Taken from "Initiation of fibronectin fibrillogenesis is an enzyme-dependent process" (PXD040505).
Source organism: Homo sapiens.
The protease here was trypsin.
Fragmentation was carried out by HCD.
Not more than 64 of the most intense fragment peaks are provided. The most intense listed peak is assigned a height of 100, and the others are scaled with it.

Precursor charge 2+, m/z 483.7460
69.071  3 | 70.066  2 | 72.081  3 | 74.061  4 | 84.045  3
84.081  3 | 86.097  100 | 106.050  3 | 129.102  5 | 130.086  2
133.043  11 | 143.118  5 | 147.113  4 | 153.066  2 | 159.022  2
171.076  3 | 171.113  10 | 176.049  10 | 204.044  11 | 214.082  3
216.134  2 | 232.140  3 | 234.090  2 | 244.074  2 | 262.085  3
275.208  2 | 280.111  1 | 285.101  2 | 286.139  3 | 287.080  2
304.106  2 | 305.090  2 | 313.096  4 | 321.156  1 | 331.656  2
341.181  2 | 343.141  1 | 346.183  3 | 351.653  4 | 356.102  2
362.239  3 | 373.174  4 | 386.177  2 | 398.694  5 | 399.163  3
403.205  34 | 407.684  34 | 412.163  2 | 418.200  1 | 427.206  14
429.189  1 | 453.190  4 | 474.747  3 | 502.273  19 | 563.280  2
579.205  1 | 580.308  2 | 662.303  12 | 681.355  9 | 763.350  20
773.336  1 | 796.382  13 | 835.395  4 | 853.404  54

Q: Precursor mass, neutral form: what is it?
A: The expression (m/z − 1.00728) × 2 evaluates to 965.477 Da.

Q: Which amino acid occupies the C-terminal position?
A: Lysine, i.e. K.

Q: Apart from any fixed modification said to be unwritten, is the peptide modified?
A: Yes, the peptide has dioxidation on W5.

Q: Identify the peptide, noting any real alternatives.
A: IGDTW(diox)SKK
Probability correct: 90%

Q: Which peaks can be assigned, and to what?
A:
86.10  Imm-L/I
853.40  y7
427.21  y7²⁺
796.38  y6
171.11  b2
681.36  y5
129.10  y1-H2O
398.69  y6²⁺
143.12  a2
147.11  y1
74.06  Imm-T
835.40  y7-H2O
84.08  Imm-K-NH3
286.14  b3
362.24  y3
474.75  precursor-H2O²⁺
341.18  y5²⁺
580.31  y4
563.28  y4-NH3
216.13  int. SK
275.21  y2
130.09  y1-NH3
418.20  y7-H2O²⁺

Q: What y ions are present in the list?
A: y1, y2, y3, y4, y5, y6 and y7.

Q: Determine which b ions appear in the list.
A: b2 and b3.

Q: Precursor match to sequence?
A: The expected m/z is 483.7482, making the error -4.5 ppm.

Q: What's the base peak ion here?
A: The ion Imm-L/I gives the peak at m/z 86.097; it corresponds to the immonium ion of leucine or isoleucine.